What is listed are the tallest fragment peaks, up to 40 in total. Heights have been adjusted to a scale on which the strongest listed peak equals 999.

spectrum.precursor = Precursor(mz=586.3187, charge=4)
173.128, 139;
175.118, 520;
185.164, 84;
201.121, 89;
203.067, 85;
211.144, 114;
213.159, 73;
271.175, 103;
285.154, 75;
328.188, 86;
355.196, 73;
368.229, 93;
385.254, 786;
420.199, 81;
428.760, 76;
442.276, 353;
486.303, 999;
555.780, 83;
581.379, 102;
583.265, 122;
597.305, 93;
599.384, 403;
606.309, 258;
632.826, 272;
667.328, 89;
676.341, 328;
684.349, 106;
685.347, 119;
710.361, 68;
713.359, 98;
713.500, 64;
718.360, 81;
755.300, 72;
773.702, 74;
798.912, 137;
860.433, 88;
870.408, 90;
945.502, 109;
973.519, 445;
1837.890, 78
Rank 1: LGAAERDFIHTASINFLTPLR
Match confidence: near certain, 99%
PTMs: none | Precursor mass error: -3.7 ppm | Matched intensity: 73% | Backbone bonds with an ion: 11 of 20 | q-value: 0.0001
Fragment annotation: 173.128 [int SI-CO] | 175.118 [y1] | 201.121 [int SI] | 211.144 [int PL] | 271.175 [y2-NH3] | 368.229 [y3-NH3] | 385.254 [y3] | 486.303 [y4] | 555.780 [b10^2] | 581.379 [y5-H2O] | 597.305 [b11-H2O^2] | 599.384 [y5] | 606.309 [b11^2] | 632.826 [b12-H2O^2] | 676.341 [b13-H2O^2] | 685.347 [b13^2] | 713.359 [b7] | 798.912 [b15^2] | 860.433 [b8] | 973.519 [b9]

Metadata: Source species: Felis catus. The sample: material: brain tissue; health: healthy. The digestion used trypsin. Fragment spectra were generated by HCD and measured on Q Exactive HF.